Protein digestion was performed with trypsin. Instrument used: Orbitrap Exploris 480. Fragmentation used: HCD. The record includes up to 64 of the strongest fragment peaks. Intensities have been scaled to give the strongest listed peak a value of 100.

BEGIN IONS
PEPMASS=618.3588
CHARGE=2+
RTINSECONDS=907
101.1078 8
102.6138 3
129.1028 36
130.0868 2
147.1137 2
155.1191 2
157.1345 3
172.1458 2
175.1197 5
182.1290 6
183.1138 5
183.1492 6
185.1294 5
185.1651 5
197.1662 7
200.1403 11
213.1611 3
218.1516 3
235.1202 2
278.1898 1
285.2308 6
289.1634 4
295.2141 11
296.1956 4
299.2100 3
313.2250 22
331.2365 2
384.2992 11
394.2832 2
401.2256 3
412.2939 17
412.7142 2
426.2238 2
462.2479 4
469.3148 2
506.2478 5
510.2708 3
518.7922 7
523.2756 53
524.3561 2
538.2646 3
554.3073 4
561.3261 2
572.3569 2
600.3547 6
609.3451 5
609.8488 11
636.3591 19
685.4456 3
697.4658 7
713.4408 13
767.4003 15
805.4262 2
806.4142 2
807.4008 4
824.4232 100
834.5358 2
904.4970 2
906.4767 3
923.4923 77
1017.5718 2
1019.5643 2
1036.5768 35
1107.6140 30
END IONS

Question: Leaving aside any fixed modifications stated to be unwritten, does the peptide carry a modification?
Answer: No, nothing to report.

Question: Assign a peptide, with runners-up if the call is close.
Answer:
1. KAIVGMLPHNR (confidence 0.99)

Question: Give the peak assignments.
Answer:
  175.1197 y1+
  289.1634 y2+
  426.2238 y3+
  523.2756 y4+
  636.3591 y5+
  767.4003 y6+
  824.4232 y7+
  412.7142 y7++
  923.4923 y8+
  462.2479 y8++
  1036.5768 y9+
  518.7922 y9++
  1107.6140 y10+
  554.3073 y10++
  200.1403 b2+
  313.2250 b3+
  412.2939 b4+
  469.3148 b5+
  600.3547 b6+
  713.4408 b7+
  506.2478 y4-NH3+
  807.4008 y7-NH3+
  182.1290 b2-H2O+
  183.1138 b2-NH3+
  295.2141 b3-H2O+
  296.1956 b3-NH3+
  394.2832 b4-H2O+
  101.1078 a1+
  172.1458 a2+
  285.2308 a3+
  384.2992 a4+
  572.3569 a6+
  685.4456 a7+
  609.8488 precursor-NH3++
  157.1345 int. AI-CO
  185.1294 int. AI
  185.1651 int. IV-CO
  213.1611 int. IV
  235.1202 int. PH
  401.2256 int. IVGM